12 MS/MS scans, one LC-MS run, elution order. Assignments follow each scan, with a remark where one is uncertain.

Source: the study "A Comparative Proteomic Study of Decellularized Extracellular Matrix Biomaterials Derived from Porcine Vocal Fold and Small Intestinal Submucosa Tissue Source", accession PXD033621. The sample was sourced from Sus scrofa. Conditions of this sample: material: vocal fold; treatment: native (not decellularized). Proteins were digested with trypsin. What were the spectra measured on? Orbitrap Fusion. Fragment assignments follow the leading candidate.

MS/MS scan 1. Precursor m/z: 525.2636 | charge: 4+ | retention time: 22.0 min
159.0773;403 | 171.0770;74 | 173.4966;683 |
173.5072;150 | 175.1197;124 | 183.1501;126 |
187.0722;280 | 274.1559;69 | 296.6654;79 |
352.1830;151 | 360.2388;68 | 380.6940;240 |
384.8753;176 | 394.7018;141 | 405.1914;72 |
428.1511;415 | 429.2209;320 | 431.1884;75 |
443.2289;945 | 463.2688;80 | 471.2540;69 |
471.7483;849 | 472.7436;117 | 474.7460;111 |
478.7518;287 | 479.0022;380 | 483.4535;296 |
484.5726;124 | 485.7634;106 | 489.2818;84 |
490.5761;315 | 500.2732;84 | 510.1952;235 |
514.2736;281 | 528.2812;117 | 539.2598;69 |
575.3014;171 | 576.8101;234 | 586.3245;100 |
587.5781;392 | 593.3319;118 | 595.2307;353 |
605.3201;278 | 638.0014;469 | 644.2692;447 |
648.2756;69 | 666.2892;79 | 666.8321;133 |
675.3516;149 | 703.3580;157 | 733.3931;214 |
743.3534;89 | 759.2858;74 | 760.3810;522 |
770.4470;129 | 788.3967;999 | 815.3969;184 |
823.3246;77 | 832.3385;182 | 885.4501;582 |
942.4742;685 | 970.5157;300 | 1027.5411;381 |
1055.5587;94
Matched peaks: y1 +R 175.1197; y3 +GK 360.2388; y4 +E 489.2818; y6 +GE 675.3516; y7 +P(ox) 788.3967; y7++ 394.7018; y8 +P 885.4501; y8++ 443.2289; y9 +G 942.4742; y10 +I 1055.5587; y10++ 528.2812; y11++ +P 576.8101; y11+++ 384.8753; y12++ +G 605.3201; y19+++ 638.0014; y19++++ 478.7518; b2 +GE 187.0722; b7 648.2756; b8-H2O 743.3534; b15-H2O++ 703.3580; a2 159.0773; P(ox)GPH internal 405.1914; P(ox)GPHGI internal 575.3014; y19++++ M+1 479.0022
Sequences that fit:
1. GEP(ox)GPHGIQGPIGPP(ox)GEEGKR, 70%
2. none of these, 30%

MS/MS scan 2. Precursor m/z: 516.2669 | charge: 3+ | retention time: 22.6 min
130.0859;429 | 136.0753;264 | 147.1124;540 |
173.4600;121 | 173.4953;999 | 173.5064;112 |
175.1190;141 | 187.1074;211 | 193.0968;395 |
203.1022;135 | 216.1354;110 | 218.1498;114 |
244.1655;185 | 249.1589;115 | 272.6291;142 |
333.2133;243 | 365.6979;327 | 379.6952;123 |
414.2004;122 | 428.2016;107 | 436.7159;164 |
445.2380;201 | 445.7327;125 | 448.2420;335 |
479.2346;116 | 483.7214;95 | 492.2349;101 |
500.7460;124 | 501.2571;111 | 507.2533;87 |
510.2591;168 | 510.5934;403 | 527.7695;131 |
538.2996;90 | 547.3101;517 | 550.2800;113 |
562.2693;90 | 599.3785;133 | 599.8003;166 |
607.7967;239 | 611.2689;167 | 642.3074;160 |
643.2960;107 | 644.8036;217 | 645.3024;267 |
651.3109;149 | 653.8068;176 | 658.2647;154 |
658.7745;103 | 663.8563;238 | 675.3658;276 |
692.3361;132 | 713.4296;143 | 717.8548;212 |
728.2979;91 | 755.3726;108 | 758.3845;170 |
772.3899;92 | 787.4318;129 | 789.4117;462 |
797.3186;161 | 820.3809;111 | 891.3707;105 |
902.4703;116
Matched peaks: y1 +K 147.1124; y3 +SV 333.2133; y4 +D 448.2420; y5 +V 547.3101; y6 +Q 675.3658; y7 +N 789.4117; y11++ 663.8563; b4++ 272.6291; b5 +T 645.3024; b6 +L 758.3845; b6++ 379.6952; b7++ +N 436.7159; b8++ +Q 500.7460; b9++ +V 550.2800; b10++ +D 607.7967; b11++ +S 651.3109; y1-NH3 130.0859; y7-NH3 772.3899; b7-NH3++ 428.2016; b8-NH3++ 492.2349; b11-H2O++ 642.3074; b12-NH3++ 692.3361; a2 193.0968; prec-H2O+++ 510.2591; prec-NH3+++ 510.5934; SV internal 187.1074; K(cm)HTL internal 538.2996; Y immonium 136.0753
Sequences that fit:
1. GYK(cm)HTLNQVDSVK, 65%
2. none of these, 35%

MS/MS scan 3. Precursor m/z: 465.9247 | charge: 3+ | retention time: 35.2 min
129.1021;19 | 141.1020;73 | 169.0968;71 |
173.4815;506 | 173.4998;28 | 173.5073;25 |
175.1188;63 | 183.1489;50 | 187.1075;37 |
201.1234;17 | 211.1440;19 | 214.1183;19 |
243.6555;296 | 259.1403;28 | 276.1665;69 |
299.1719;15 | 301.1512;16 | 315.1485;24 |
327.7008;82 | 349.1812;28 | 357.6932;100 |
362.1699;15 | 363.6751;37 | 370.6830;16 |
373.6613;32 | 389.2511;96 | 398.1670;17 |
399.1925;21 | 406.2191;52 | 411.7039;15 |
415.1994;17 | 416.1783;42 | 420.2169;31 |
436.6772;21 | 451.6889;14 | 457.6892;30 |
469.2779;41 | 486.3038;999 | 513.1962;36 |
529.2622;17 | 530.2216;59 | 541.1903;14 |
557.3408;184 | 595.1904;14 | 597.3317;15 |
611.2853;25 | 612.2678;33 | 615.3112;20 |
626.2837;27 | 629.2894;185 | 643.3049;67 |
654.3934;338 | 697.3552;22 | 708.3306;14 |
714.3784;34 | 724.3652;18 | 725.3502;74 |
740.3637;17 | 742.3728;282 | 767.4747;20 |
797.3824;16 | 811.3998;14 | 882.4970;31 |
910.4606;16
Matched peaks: y1 +R 175.1188; y2 +T 276.1665; y3 +I 389.2511; y4 +P 486.3038; y4++ 243.6555; y5 +A 557.3408; y6 +P 654.3934; y6++ 327.7008; y7 +L 767.4747; y8 +D 882.4970; b2 +VN 214.1183; b5 +NK(cm)D 629.2894; b5++ 315.1485; b6 +L 742.3728; b7++ +P 420.2169; b8 +A 910.4606; y2-NH3 259.1403; y4-NH3 469.2779; b5-NH3 612.2678; b6-H2O 724.3652; b6-NH3 725.3502; b7-NH3++ 411.7039; a6 714.3784; PA-CO internal 141.1020; PA internal 169.0968; LP-CO internal 183.1489; LP internal 211.1440; NK(cm) internal 301.1512; NK(cm)D internal 416.1783; NK(cm)DL internal 529.2622; NNK(cm)D internal 530.2216
Sequences that fit:
1. VNNK(cm)DLPAPITR, 70%
2. none of these, 30%

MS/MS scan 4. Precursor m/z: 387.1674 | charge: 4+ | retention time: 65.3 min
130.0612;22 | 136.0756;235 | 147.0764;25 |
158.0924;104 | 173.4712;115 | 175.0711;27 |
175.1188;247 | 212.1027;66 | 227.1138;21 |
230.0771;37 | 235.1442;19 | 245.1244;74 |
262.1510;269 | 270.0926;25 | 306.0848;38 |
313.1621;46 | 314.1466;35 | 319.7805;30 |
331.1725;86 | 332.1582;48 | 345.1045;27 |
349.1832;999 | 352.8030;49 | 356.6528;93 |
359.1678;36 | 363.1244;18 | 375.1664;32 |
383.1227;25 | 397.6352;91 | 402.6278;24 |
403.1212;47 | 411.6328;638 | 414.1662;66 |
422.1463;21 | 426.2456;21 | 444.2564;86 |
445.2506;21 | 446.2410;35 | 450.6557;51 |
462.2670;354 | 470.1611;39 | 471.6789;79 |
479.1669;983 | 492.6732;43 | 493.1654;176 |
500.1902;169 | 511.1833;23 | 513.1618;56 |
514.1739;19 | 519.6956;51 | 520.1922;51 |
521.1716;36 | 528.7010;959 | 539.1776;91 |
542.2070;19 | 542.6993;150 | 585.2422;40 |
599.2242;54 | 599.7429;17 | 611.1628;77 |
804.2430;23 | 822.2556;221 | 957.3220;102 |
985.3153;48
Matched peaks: y1 +R 175.1188; y2 +S 262.1510; y3 +S 349.1832; y4 +L 462.2670; b3 +GGD 230.0771; b6 +D(ca)LD 611.1628; b8 +PN 822.2556; b9 +Y 985.3153; y1-NH3 158.0924; y2-NH3 245.1244; y3-H2O 331.1725; y3-NH3 332.1582; y4-H2O 444.2564; b8-H2O 804.2430; a9 957.3220; PNY internal 375.1664; Y immonium 136.0756
Sequences that fit:
1. GGDDLDPNYVLSSR plus a calcium ion in place of two protons (+37.947 Da), site not determined, 90%

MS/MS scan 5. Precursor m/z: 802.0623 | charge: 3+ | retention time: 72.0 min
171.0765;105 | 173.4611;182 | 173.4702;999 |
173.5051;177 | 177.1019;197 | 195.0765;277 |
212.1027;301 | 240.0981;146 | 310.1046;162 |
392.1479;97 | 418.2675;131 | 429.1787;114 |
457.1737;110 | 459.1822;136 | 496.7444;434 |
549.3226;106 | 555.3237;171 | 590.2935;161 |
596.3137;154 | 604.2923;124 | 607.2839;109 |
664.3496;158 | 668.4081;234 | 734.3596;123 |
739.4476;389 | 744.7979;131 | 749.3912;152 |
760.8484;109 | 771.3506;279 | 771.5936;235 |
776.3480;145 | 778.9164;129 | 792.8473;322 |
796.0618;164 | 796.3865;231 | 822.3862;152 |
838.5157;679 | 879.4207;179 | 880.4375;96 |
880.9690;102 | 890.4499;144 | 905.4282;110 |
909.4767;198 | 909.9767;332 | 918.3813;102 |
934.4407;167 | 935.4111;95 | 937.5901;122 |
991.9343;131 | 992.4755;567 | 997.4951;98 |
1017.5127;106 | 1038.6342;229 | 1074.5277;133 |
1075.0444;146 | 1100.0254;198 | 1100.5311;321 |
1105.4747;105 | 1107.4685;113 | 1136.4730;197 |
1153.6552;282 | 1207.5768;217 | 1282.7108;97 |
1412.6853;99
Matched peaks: y4 418.2675; y5 +H 555.3237; y6 +L 668.4081; y7 +A 739.4476; y8 +V 838.5157; y9 +V 937.5901; y10 +T 1038.6342; y11 +D 1153.6552; y15++ 778.9164; y17++ +GF 880.9690; y18++ +G 909.4767; y21++ +N(deam)SQ 1074.5277; b4 459.1822; b2-NH3 240.0981; b11-H2O 1105.4747; prec-H2O+++ 796.0618; prec-NH3+++ 796.3865; y18++ M+1 909.9767
Sequences that fit:
1. QQN(deam)SQGGFSSTQDTVVALHALSK, 65%
2. QQNSQ(deam)GGFSSTQDTVVALHALSK, 25%
3. Q(deam)QNSQGGFSSTQDTVVALHALSK, 5%
The doubt is over which residue is modified.

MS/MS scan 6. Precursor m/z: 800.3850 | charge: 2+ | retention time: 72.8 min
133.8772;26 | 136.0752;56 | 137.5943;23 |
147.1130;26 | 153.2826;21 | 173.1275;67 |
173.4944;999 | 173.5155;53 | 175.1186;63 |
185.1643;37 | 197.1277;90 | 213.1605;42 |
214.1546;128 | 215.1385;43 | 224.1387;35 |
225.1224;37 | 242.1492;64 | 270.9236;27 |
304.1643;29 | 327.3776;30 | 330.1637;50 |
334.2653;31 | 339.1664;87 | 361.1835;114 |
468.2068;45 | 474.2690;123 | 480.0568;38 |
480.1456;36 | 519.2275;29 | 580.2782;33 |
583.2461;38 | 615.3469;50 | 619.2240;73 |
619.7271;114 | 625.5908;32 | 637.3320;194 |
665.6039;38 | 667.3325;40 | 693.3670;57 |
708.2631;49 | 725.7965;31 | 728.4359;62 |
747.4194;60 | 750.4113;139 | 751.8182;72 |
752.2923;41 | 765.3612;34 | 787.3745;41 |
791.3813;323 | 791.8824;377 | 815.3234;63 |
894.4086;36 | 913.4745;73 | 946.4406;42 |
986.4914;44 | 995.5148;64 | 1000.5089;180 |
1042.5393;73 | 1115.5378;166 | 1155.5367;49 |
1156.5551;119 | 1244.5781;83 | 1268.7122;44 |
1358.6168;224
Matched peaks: y1 +R 175.1186; y2 +E 304.1643; y3 +G 361.1835; y4 +L 474.2690; y5 +Y 637.3320; y6 +L 750.4113; y7 +Y 913.4745; y8 +S 1000.5089; y9 +N(deam) 1115.5378; y10 +E 1244.5781; y11 +N 1358.6168; b2 +QL 242.1492; b2-H2O 224.1387; b2-NH3 225.1224; b3-NH3 339.1664; b4-NH3 468.2068; a2 214.1546; prec-H2O++ 791.3813; prec-NH3++ 791.8824; Y immonium 136.0752
Sequences that fit:
1. QLNEN(deam)SYLYLGER, 99%

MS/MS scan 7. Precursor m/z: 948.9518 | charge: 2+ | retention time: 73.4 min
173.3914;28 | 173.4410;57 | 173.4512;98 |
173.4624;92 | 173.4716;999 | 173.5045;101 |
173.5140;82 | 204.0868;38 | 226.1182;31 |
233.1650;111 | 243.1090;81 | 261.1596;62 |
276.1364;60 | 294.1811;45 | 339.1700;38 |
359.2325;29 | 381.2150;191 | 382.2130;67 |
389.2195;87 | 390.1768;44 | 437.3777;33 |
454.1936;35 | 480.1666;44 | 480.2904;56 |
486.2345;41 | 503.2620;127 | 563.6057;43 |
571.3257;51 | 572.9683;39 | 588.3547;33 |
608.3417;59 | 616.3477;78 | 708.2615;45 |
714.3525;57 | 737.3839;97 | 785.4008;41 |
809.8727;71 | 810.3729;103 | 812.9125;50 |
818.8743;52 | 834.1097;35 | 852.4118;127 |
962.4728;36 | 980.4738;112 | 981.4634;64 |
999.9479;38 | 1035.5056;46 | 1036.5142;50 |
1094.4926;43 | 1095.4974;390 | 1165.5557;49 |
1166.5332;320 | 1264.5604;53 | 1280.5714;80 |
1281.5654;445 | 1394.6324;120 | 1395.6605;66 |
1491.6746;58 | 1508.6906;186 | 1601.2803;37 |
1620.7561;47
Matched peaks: y2 +FK 294.1811; y3 +S 381.2150; y5 +QV 608.3417; y6 +E 737.3839; y7 +D 852.4118; y8 +Q 980.4738; y9 +N(deam) 1095.4974; y10 +A 1166.5332; y11 +D 1281.5654; y12 +L 1394.6324; y13 +N 1508.6906; y14++ +Q 818.8743; b2 +IF 261.1596; b3 +Q 389.2195; b4 +N 503.2620; b5 +L 616.3477; y13-NH3 1491.6746; y14-H2O++ 809.8727; y14-NH3++ 810.3729; b4-NH3 486.2345; b6-NH3 714.3525; a2 233.1650; a5 588.3547; QN internal 243.1090; FQ internal 276.1364; FQN internal 390.1768
Sequences that fit:
1. IFQNLDAN(deam)QDEQVSFK, 95%

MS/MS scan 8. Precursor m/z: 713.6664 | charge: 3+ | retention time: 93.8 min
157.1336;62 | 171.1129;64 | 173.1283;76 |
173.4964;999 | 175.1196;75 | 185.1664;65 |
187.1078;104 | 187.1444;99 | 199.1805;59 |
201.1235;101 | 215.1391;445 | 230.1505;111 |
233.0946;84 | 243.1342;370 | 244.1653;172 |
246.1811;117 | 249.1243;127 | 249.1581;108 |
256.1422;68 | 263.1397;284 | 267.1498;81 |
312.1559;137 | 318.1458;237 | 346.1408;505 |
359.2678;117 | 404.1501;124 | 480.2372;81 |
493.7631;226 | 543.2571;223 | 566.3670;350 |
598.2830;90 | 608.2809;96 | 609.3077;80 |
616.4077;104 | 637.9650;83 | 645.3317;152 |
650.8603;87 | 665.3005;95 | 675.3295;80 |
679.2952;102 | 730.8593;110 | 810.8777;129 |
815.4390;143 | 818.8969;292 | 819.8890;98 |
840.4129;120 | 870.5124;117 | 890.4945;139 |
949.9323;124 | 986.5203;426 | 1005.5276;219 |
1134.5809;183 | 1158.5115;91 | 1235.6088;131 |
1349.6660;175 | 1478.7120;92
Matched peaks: y2 +VK 246.1811; y3 +I 359.2678; y5 +AK(cm) 616.4077; y7 +C(cm)I 890.4945; y8 +D 1005.5276; y9 +E 1134.5809; y10 +T 1235.6088; y11 +N 1349.6660; y11++ 675.3295; y12 +E 1478.7120; y14++ +SA 818.8969; b2 +IE 243.1342; b3 +C(cm) 404.1501; y10-H2O++ 609.3077; y12-H2O++ 730.8593; a2 215.1391
Sequences that fit:
1. IEC(cm)VSAENTEDC(cm)IAK(cm)IVK, 75%
2. none of these, 25%

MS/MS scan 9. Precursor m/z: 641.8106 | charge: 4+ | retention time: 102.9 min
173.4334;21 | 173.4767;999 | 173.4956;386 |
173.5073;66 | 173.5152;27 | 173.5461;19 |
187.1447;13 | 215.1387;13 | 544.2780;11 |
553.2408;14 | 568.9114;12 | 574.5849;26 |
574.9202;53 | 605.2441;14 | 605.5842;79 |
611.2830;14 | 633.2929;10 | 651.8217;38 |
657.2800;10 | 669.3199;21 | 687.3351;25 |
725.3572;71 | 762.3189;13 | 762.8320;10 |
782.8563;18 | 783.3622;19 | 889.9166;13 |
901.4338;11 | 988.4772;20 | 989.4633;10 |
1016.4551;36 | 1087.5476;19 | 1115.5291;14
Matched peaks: y8 988.4772; y9 +V 1087.5476; y9++ 544.2780; y11++ +SQ 651.8217; y12++ +F 725.3572; y15++ +DDV 889.9166; b7 687.3351; b9 +VD 901.4338; b10 +D 1016.4551; b11 +V 1115.5291; b7-H2O 669.3199
Sequences that fit:
1. KVN(deam)AEGSVDDVFSQVC(cm)THLDTLK, 80%
2. none of these, 20%

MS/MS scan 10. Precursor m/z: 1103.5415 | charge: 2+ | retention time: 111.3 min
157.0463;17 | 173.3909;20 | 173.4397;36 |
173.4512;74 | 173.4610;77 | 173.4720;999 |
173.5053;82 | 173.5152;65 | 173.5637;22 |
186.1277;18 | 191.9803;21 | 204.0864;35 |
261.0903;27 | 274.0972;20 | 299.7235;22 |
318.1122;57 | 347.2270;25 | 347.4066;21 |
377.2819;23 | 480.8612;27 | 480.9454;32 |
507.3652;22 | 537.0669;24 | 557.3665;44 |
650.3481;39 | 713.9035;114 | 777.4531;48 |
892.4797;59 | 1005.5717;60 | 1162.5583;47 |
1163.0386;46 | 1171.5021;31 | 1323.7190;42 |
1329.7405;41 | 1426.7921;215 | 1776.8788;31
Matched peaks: y3 +ISK 347.2270; y5 +PI 557.3665; y7 +GY 777.4531; y8 +N(deam) 892.4797; y9 +L 1005.5717; y12 +PNI 1329.7405; y13 +P 1426.7921; y13++ 713.9035; b2 +C(cm)V 261.0903; b3 +G 318.1122; PPNILN(deam) internal 650.3481
Sequences that fit:
1. C(cm)VGISC(cm)TPPNILN(deam)GYPIISK, 90%

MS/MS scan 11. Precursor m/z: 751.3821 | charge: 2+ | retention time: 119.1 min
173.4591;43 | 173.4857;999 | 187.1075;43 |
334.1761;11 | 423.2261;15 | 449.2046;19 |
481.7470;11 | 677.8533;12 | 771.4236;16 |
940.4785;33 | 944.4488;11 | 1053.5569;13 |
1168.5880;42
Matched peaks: y3 +FEK 423.2261; y7 940.4785; y8 +I 1053.5569; y9 +D 1168.5880; y10++ +K(cm) 677.8533; b2 +FK(cm) 334.1761; b3 +D 449.2046
Sequences that fit:
1. FK(cm)DIFQEIFEK, 40%
2. none of these, 60%

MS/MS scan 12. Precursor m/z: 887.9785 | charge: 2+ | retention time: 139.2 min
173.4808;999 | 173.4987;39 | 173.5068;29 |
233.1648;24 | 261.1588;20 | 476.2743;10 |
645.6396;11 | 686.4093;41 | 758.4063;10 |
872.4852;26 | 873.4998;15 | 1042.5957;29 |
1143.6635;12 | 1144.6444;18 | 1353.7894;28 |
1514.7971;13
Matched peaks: y4 476.2743; y6 +PI 686.4093; y7 +W 872.4852; y9 +GL 1042.5957; y10 +T 1143.6635; y12 +PL 1353.7894; y13 +C(cm) 1514.7971; b2 +FI 261.1588; a2 233.1648
Sequences that fit:
1. FIC(cm)PLTGLWPIN(deam)TLK, 90%